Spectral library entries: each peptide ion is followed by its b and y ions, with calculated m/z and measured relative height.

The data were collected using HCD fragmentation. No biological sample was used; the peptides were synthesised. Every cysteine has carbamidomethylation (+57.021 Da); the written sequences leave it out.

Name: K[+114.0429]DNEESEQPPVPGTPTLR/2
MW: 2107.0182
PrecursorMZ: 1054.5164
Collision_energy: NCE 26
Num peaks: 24
175.119 2 y1
358.172 2 b2
472.215 1 b3
486.303 11 y4
587.351 1 y5
601.258 3 b4
644.373 2 y6
730.300 7 b5
741.425 87 y7
817.332 3 b6
840.494 1 y8
937.547 10 y9
946.375 10 b7
1034.599 100 y10
1074.433 64 b8
1162.658 9 y11
1171.486 5 b9
1291.700 4 y12
1367.607 39 b11
1378.733 7 y13
1507.775 2 y14
1622.729 3 b14
1636.818 1 y15
1750.861 2 y16

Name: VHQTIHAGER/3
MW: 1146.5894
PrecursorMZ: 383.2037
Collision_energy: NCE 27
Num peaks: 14
175.119 19 y1
237.135 52 b2
285.143 56 y5++
358.696 19 b6++
361.183 35 y3
365.193 6 b3
392.209 23 y7++
432.220 100 y4
456.238 25 y8++
466.241 8 b4
524.768 27 y9++
569.279 40 y5
682.363 8 y6
783.411 8 y7

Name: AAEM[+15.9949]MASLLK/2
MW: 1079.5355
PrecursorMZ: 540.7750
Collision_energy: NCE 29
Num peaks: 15
143.081 64 b2
147.113 64 y1
260.197 24 y2
272.124 24 b3
373.281 11 y3
405.217 21 y7++
419.159 14 b4
460.313 48 y4
469.738 36 y8++
505.256 26 y9++
531.350 47 y5
662.391 100 y6
809.426 77 y7
938.469 65 y8
1009.506 8 y9

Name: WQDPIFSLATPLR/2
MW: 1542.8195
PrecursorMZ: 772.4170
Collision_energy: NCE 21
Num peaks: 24
175.119 4 y1
315.145 92 b2
385.256 45 y3
430.172 72 b3
486.303 32 y4
527.225 2 b4
557.341 21 y5
557.835 12 y10++
615.348 19 y11++
640.309 13 b5
670.425 14 y6
679.377 9 y12++
757.457 37 y7
787.377 17 b6
874.409 6 b7
904.525 26 y8
987.493 7 b8
1017.609 4 y9
1058.531 10 b9
1114.662 86 y10
1159.578 11 b10
1229.689 100 y11
1357.747 3 y12
1369.715 1 b12

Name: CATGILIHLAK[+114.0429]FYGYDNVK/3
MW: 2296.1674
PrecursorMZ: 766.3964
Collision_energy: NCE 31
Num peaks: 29
147.113 12 y1
232.075 65 b2
246.181 6 y2
333.123 36 b3
360.224 13 y3
390.144 8 b4
433.731 4 b8++
503.228 6 b5
616.312 4 b6
624.306 8 y9++
638.314 8 y5
646.861 5 b11++
695.336 37 y6
729.396 7 b7
784.896 39 y12++
841.438 19 y13++
858.399 42 y7
866.455 5 b8
897.981 40 y14++
954.523 15 y15++
983.033 52 y16++
1005.468 34 y8
1033.557 100 y17++
1050.576 7 b10
1069.076 14 y18++
1247.605 10 y9
1318.643 24 y10
1431.727 10 y11
1568.786 5 y12

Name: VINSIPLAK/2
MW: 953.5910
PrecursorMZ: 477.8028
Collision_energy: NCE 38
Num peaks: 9
147.113 5 y1
213.160 13 b2
218.150 34 y2
327.203 1 b3
331.234 8 y3
428.287 100 y4
541.371 3 y5
628.403 4 y6
742.446 10 y7

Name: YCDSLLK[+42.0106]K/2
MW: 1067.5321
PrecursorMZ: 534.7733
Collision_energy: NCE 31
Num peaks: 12
147.113 14 y1
317.218 40 y2
324.101 26 b2
430.302 23 y3
439.128 7 b3
453.242 17 y7++
526.160 3 b4
543.386 11 y4
630.419 31 y5
639.244 2 b5
745.445 100 y6
905.476 59 y7

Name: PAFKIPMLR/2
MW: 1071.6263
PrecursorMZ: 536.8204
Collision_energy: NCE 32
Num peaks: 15
169.097 51 b2
175.119 14 y1
316.166 23 b3
379.241 6 y6++
419.243 2 y3
444.261 16 b4
452.775 13 y7++
488.294 15 y8++
516.296 100 y4
557.345 15 b5
629.380 57 y5
757.475 35 y6
898.522 3 b8
904.544 42 y7
975.581 19 y8

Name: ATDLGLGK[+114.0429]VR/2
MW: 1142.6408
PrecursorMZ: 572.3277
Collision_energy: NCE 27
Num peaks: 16
173.092 10 b2
175.119 41 y1
274.187 33 y2
288.119 36 b3
401.203 6 b4
428.772 5 y7++
458.225 9 b5
486.285 9 y8++
516.325 41 y3
536.809 6 y9++
571.309 8 b6
573.347 67 y4
686.431 24 y5
743.452 100 y6
856.536 20 y7
971.563 23 y8

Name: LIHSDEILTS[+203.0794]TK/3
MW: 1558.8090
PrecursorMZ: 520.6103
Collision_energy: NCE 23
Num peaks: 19
147.113 2 y1
227.175 7 b2
248.160 2 y2
348.172 2 b6++
364.234 30 b3
376.705 1 y5++
404.714 4 b7++
451.266 6 b4
461.256 1 b8++
511.779 2 b9++
538.272 5 y3
566.293 100 b5
639.320 23 y4
695.336 24 b6
752.404 8 y5
808.420 33 b7
921.504 8 b8
994.530 17 y7
1022.552 2 b9

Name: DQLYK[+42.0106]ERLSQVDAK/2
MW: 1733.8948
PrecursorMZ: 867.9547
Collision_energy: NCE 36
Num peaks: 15
147.113 33 y1
218.150 74 y2
244.093 100 b2
333.177 28 y3
357.177 28 b3
432.245 6 y4
746.412 4 y12++
975.489 6 b7
1045.564 8 y9
1215.669 15 y10
1303.664 13 b10
1378.733 28 y11
1402.733 16 b11
1491.817 12 y12
1517.759 49 b12